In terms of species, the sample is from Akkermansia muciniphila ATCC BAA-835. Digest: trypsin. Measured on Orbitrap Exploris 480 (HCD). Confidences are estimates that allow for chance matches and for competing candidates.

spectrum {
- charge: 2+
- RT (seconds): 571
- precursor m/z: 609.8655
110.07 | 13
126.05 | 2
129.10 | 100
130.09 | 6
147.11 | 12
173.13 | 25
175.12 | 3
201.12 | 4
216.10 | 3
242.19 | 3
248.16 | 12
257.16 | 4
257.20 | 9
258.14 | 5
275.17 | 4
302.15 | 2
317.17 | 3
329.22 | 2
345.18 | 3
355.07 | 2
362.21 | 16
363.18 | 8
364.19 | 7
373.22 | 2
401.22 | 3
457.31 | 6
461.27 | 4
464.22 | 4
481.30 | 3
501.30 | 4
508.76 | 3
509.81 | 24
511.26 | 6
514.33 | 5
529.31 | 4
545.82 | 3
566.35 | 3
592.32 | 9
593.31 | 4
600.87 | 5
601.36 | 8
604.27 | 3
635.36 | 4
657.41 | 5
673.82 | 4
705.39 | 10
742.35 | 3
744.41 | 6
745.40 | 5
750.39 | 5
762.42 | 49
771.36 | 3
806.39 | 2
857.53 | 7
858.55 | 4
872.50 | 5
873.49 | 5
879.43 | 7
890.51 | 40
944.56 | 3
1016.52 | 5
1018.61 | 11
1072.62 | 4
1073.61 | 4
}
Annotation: 147.11 = y1, 275.17 = y2, 362.21 = y3, 461.27 = y4, 705.39 = y6, 762.42 = y7, 890.51 = y8, 1018.61 = y9, 509.81 = y9(2+), 566.35 = y10(2+), 201.12 = b2, 329.22 = b3, 457.31 = b4, 514.33 = b5, 857.53 = b8, 944.56 = b9, 1072.62 = b10, 129.10 = y1-H2O, 130.09 = y1-NH3, 257.16 = y2-H2O, 258.14 = y2-NH3, 345.18 = y3-NH3, 744.41 = y7-H2O, 872.50 = y8-H2O, 873.49 = y8-NH3, 501.30 = y9-NH3(2+), 173.13 = a2, 600.87 = precursor-H2O(2+), 216.10 = int. SQ, 242.19 = int. LK, 257.20 = int. KK, 302.15 = int. GPF, 401.22 = int. GPFV
Assignment: SLKKGPFVSQK, secure
Formula: C56H95N15O15 | Monoisotopic mass: 1217.7132 Da | Observed mass: 1217.716 Da | Order not fixed by the main ion series: P6-F7